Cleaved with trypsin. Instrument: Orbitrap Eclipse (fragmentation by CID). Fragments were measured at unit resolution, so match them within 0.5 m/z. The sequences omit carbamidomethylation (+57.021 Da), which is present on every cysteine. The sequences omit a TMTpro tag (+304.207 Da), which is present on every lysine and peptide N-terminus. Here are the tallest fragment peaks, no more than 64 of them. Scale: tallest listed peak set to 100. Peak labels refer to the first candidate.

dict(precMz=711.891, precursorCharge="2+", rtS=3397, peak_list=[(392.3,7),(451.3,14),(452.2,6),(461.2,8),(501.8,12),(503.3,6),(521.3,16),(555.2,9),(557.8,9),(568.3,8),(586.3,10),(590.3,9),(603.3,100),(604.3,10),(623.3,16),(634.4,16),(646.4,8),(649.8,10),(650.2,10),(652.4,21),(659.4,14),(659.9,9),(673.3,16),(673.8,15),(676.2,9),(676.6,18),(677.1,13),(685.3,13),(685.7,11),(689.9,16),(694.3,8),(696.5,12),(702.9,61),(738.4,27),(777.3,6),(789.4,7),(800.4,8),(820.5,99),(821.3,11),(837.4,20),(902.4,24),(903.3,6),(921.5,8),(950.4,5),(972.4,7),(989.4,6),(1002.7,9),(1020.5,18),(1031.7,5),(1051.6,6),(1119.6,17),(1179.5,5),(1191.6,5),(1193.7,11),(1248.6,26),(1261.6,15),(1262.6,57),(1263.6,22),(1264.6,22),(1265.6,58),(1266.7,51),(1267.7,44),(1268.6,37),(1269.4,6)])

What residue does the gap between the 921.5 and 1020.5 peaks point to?
The gap equals 99.0 and corresponds to valine (V), which has a residue mass of 99.1.

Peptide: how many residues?
10 residues in total.

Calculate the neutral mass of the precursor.
Taking the proton mass 1.00728 off the m/z and then multiplying by 2 gives 1421.767 Da.

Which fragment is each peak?
- 603.3: y5
- 789.4: y7 +AD
- 902.4: y8 +L
- 1031.7: y9 +E
- 392.3: b1 +S
- 521.3: b2 +E
- 634.4: b3 +L
- 820.5: b5 +AD
- 921.5: b6 +T
- 1020.5: b7 +V
- 1119.6: b8 +V
- 1248.6: b9 +E
- 586.3: y5-17
- 503.3: b2-18
- 702.9: precursor-18^2
- 604.3: y5 iso1
- 821.3: b5 iso1
- 903.3: y8 iso1

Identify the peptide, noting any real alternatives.
SELADTVVER
Conf.: firm, 99%
Alternatives: none

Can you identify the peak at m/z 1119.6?
m/z 1119.6: b8, the first 8 residues (SELADTVV), charge 1+.

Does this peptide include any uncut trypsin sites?
Zero missed sites.

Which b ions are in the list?
b1, b2, b3, b5, b6, b7, b8 and b9.

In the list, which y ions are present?
y5, y7, y8 and y9.